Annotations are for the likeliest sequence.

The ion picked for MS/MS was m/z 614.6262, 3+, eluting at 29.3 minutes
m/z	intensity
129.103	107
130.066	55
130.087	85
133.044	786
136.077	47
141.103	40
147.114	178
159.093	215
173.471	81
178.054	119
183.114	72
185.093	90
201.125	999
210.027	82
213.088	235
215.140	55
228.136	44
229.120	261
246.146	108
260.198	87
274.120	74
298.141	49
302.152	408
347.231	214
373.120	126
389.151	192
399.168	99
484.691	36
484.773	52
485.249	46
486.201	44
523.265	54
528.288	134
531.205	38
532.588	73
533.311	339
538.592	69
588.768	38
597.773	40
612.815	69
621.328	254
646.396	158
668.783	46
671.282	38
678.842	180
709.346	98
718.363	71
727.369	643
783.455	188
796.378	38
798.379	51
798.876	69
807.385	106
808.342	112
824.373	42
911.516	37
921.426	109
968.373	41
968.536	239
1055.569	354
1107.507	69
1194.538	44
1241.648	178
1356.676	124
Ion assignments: 201.125 (a2) | 133.044 (immonium C(cam)) | 727.369 (y12^2) | 1055.569 (y9) | 533.311 (y4) | 229.120 (b2) | 621.328 (y10^2) | 968.536 (y8) | 213.088 (internal PD) | 159.093 (immonium W) | 347.231 (y3) | 389.151 (b3) | 783.455 (y6) | 678.842 (y11^2) | 147.114 (y1) | 1241.648 (y10) | 646.396 (y5) | 528.288 (y9^2) | 373.120 (internal C[+57.0215]PD) | 1356.676 (y11) | 129.103 (y1-H2O) | 807.385 (y13^2) | 399.168 (internal PDW) | 185.093 (internal PD-CO) | 260.198 (y2) | 130.087 (y1-NH3) | 274.120 (internal WS) | 718.363 (y12-H2O^2) | 612.815 (y10-NH3^2) | 798.876 (y13-NH3^2) | 538.592 (y13^3) | 484.773 (y8^2) | 798.379 (y13-H2O^2) | 485.249 (y12^3) | 486.201 (b4) | 671.282 (internal PDWSGQ) | 911.516 (y7)
Potential peptides:
  DLC[+57.0215]PDWSGQHIWSLK	0.99
Formula: C83H120N22O24S
Precursor mass error: +0.1 ppm
Intensity explained: 78%
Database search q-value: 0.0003
Neutral mass: 1840.857 Da

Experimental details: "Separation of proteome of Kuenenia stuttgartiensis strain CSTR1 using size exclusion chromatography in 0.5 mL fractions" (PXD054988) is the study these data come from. Biological source: Candidatus Kuenenia stuttgartensis. Recorded for this sample: run type: fraction series; strain: CSTR1; material: cell extract; extract: size exclusion fraction F3 (0.5 mL); fraction: F3. The peptides come from proteins digested with trypsin. These are HCD spectra acquired on Orbitrap Fusion.